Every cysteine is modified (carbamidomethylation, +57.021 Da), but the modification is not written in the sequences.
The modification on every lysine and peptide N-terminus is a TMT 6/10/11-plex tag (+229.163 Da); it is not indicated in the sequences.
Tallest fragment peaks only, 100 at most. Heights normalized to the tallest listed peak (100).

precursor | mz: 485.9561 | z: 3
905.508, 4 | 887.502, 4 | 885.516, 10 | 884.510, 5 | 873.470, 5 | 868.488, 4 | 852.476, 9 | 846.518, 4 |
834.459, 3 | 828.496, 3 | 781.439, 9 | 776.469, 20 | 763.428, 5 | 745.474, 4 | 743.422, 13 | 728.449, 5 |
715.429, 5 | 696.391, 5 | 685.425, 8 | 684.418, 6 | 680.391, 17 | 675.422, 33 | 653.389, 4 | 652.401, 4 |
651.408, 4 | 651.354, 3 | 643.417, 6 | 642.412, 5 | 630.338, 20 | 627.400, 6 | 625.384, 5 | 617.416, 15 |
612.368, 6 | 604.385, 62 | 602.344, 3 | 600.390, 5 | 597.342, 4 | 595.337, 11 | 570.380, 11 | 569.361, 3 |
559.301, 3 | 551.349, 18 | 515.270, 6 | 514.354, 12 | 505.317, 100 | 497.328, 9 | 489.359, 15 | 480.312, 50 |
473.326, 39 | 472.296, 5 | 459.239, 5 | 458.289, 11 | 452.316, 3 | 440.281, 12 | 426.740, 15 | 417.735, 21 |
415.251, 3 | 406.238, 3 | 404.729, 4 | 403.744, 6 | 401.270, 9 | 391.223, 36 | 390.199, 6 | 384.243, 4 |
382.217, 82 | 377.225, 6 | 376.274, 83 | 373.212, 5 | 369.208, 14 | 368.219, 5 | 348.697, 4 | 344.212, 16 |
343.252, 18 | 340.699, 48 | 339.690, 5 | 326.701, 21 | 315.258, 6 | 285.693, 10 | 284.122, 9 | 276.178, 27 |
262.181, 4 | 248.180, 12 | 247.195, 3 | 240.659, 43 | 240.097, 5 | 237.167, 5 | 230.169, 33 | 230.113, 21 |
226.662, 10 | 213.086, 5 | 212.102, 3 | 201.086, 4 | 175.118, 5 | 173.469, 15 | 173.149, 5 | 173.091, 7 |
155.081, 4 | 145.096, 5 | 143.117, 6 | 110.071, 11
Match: IHAETAVQ[Deamidated]K [confident]
Matched intensity: 59% | Bonds covered: 8 of 8 | From protein: Band 7 domain-containing protein (CTHT_0019930, G0S372) | Taxon: Chaetomium thermophilum | Precursor neutral mass: 1454.846 Da
Fragment annotation: 110.071 imm H, 145.096 internal TA-CO, 155.081 internal TA-H2O, 173.091 internal TA, 201.086 internal AE, 230.169 tag ion, 240.659 b2^2+, 276.178 b3^2+, 315.258 a1, 340.699 b4^2+, 343.252 b1, 376.274 y1, 382.217 b5-H2O^2+, 391.223 b5^2+, 417.735 b6-H2O^2+, 426.740 b6^2+, 452.316 a2, 480.312 b2, 505.317 y2, 551.349 b3, 604.385 y3, 652.401 a4, 675.422 y4, 680.391 b4, 763.428 b5-H2O, 776.469 y5, 781.439 b5, 834.459 b6-H2O, 852.476 b6, 887.502 y6-H2O, 905.508 y6

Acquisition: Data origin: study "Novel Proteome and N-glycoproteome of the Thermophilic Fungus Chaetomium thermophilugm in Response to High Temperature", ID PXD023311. The biological material was derived from Thermochaetoides thermophila. enzyme=trypsin. Instrument: Q Exactive Plus, HCD.